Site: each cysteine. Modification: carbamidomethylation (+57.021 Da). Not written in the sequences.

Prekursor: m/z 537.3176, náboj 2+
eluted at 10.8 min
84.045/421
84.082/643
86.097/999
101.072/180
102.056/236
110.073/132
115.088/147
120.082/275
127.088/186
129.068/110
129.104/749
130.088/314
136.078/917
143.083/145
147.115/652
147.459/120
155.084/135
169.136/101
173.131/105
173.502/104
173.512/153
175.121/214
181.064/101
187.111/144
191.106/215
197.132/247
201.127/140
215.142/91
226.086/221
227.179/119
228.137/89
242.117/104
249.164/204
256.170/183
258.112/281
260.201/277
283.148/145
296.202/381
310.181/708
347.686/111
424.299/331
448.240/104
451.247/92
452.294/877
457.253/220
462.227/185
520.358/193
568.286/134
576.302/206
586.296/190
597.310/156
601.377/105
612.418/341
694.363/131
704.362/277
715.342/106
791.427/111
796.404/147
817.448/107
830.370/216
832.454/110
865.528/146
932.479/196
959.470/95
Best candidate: no reliable match
Observed mass: 1072.621 Da

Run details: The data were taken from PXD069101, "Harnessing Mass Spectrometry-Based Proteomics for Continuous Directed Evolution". Species sampled: Saccharomyces cerevisiae. Sample details: method: nano C18 LC, Orbitrap Fusion DDA, label-free. Proteolysis was carried out with trypsin. The fragments were produced by HCD.